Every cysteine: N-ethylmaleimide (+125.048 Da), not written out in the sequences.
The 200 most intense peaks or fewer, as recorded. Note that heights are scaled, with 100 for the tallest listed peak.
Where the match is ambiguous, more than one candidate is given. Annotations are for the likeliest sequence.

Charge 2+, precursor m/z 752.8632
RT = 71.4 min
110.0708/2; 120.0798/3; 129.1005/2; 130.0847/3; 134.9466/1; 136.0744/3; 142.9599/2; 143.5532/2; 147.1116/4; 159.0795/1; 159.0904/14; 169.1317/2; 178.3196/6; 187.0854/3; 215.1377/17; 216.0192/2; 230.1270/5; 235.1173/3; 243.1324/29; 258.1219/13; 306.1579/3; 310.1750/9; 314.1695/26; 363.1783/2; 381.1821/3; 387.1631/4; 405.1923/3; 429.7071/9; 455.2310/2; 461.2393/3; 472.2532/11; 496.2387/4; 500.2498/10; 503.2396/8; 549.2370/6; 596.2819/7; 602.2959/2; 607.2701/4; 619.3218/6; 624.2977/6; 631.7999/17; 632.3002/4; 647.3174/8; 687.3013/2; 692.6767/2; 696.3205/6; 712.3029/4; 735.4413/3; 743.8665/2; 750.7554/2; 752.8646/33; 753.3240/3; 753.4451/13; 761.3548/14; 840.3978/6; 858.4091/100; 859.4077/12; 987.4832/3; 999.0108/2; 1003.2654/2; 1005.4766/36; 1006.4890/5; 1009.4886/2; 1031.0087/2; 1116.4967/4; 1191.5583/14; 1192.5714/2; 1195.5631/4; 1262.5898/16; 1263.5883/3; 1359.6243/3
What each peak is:
* 110.0708 = imm. H
* 120.0798 = imm. F
* 129.1005 = y1-H2O
* 130.0847 = y1-NH3
* 136.0744 = imm. Y
* 147.1116 = y1
* 159.0904 = imm. W
* 215.1377 = a2
* 230.1270 = AW-CO internal
* 235.1173 = PH internal
* 243.1324 = b2
* 258.1219 = AW internal
* 310.1750 = y2
* 314.1695 = b3
* 363.1783 = PHQ internal
* 381.1821 = y6²⁺
* 387.1631 = EAW internal
* 405.1923 = AWF internal
* 429.7071 = y7²⁺
* 472.2532 = a4
* 496.2387 = y4
* 500.2498 = b4
* 503.2396 = y8²⁺
* 549.2370 = PHQGE internal
* 596.2819 = y9²⁺
* 607.2701 = y5-NH3
* 619.3218 = a5
* 624.2977 = y5
* 631.7999 = y10²⁺
* 632.3002 = y10²⁺ isotope
* 647.3174 = b5
* 696.3205 = y11²⁺
* 712.3029 = PHQGEY internal
* 752.8646 = p²⁺
* 761.3548 = y6
* 840.3978 = y7-H2O
* 858.4091 = y7
* 859.4077 = y7 isotope
* 1005.4766 = y8
* 1006.4890 = y8 isotope
* 1009.4886 = b8
* 1191.5583 = y9
* 1192.5714 = y9 isotope
* 1262.5898 = y10
* 1263.5883 = y10 isotope
Peptide call: LEAWFPHQGEYK, 99%
Formula: C72H97N17O19 | Theoretical neutral mass: 1503.7147 Da | Mass error: -1.9 ppm | Cleavages seen: 10 of 11 | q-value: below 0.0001 | Precursor neutral mass: 1503.712 Da

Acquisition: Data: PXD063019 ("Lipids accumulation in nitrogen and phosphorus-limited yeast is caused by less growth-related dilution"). Species listed for the study: Yarrowia lipolytica and Rhodotorula toruloides. Experimental condition: strain: IFO0880; material: cells; method: label-free data-dependent acquisition, Orbitrap Fusion Lumos. Digestion protease: trypsin. Fragmentation by HCD.